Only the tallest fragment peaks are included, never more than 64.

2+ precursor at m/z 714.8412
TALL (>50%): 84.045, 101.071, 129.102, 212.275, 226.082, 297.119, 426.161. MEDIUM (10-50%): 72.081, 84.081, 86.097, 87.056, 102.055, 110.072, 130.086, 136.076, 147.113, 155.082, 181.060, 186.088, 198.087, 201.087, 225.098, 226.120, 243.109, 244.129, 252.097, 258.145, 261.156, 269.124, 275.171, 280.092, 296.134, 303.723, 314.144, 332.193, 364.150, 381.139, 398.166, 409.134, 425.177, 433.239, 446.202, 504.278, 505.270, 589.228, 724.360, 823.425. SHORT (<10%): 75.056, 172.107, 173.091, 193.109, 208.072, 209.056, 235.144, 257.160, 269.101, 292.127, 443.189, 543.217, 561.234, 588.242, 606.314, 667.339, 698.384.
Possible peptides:
* QNAEYVGYATANK - 99%
Chemical formula: C62H93N17O22
Theoretical neutral mass: 1427.6681 Da
Precursor mass error: -0.2 ppm
Share of listed intensity explained: 70%
Cleavages seen: 11 of 12
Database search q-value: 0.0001
Order not fixed by the main ion series: Q1-N2
Peak labels:
129.10 y1-18
297.12 b3-17
426.16 b4-17
101.07 a1
84.05 immonium E-18
226.08 b2-17
261.16 y2
724.36 y7
243.11 b2
136.08 immonium Y
201.09 AE internal
433.24 y4
332.19 y3
84.08 immonium K-17
147.11 y1
225.10 b2-18
504.28 y5
87.06 immonium N
314.14 b3
102.06 immonium E
425.18 b4-18
186.09 NA internal
155.08 AT-18 internal
296.13 b3-18
72.08 immonium V
244.13 y2-17
823.43 y8
130.09 y1-17
364.15 AEY internal
589.23 b5-17
667.34 y6
173.09 AT internal
443.19 b4
292.13 GYA internal
588.24 b5-18

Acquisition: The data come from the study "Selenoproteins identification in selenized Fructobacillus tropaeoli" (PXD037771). The specimen is from Fructobacillus tropaeoli. Recorded for this sample: strain: CRL 2034; material: cell-free extract; medium: MRSf; time: 24 h growth; extract: size-exclusion chromatography selenium peak fraction, trypsin digest. The peptides come from proteins digested with trypsin. Run on Q Exactive HF, fragmented with HCD.